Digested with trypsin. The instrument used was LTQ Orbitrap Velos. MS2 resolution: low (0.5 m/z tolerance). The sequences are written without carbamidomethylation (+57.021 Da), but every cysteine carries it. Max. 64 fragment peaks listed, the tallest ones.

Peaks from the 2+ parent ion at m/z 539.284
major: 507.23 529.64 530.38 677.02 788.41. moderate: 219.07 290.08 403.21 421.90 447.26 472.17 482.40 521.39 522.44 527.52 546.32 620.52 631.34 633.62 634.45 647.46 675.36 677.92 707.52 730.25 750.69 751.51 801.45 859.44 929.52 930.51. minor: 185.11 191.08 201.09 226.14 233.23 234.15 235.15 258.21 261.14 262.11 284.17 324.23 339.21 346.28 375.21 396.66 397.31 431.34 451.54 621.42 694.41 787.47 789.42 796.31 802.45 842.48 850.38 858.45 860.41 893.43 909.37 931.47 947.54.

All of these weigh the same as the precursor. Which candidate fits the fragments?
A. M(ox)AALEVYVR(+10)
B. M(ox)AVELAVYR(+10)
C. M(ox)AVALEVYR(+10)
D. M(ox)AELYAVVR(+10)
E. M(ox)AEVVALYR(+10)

Which one? A, M(ox)AALEVYVR(+10). Tally of matched b and y ions: 13 for A, 8 for B, 8 for C, 7 for D and 9 for E.

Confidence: 0.99
Identified fragments: 185.11 y1, 191.08 a2, 201.09 b2-H2O, 219.07 b2, 284.17 y2, 290.08 b3, 375.21 a4, 403.21 b4, 447.26 y3, 530.38 precursor-H2O 2+, 546.32 y4, 631.34 b6, 675.36 y5, 788.41 y6, 789.42 y6 isotope, 842.48 y7-NH3, 859.44 y7, 860.41 y7 isotope, 893.43 b8, 930.51 y8, 931.47 y8 isotope